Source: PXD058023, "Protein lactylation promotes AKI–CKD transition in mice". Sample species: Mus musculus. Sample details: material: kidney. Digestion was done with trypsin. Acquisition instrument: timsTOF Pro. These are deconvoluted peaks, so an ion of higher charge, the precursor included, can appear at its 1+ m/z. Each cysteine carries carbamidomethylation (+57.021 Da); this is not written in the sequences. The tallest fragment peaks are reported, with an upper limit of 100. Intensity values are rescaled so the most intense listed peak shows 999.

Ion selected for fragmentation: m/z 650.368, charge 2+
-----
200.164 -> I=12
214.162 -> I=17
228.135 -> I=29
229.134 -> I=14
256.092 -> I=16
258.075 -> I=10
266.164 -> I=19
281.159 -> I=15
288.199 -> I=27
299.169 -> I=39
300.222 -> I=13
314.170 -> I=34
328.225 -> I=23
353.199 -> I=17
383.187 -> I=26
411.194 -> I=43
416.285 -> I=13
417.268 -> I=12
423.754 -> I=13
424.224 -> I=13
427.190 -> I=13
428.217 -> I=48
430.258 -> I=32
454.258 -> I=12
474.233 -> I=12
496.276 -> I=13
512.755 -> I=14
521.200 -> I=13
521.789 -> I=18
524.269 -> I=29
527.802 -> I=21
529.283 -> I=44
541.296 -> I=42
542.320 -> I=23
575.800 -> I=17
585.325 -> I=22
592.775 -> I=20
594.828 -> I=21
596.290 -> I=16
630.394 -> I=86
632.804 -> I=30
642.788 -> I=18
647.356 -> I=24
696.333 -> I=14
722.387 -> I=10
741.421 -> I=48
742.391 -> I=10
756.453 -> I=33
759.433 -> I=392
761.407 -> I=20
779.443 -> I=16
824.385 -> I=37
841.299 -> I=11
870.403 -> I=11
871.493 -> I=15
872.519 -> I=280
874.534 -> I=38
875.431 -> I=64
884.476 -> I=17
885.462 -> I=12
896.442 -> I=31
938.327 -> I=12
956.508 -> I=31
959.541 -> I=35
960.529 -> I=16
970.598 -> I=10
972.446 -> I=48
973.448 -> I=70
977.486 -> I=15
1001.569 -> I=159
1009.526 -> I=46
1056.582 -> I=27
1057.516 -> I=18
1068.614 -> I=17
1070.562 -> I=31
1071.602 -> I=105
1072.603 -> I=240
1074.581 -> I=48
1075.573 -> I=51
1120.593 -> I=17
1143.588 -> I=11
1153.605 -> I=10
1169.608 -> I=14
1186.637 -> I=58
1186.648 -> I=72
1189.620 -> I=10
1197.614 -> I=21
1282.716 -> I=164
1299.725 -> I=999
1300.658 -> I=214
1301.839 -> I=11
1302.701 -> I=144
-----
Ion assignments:
* 228.135 = b2+
* 281.159 = b3-H2O+
* 288.199 = y2+
* 299.169 = b3+
* 314.170 = int. AEI
* 411.194 = b4-NH3+
* 428.217 = b4+
* 524.269 = b5-NH3+
* 527.802 = y8-H2O++
* 541.296 = b5+
* 585.325 = int. IEK(hib)Q
* 630.394 = y4+
* 741.421 = y5-H2O+
* 759.433 = y5+
* 872.519 = y6+
* 884.476 = b7+
* 1001.569 = y7+
* 1072.603 = y8+
* 1169.608 = y9-NH3+
* 1186.637 = y9+
* 1299.725 = prec+
Best match: INAEIEK(hib)QLR
Match probability: 0.90
Lower-ranked matches: none close
Chemical formula: C56H98N16O19; Monoisotopic mass: 1298.7194 Da; Intensity explained: 55%; Backbone bonds with an ion: 8 of 9; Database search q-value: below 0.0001; Source protein: Guanine nucleotide-binding protein subunit alpha-11 (Gna11, P21278); Position in protein: 21-30; Precursor neutral mass: 1298.721 Da; Residues whose order the peaks leave open: L9-R10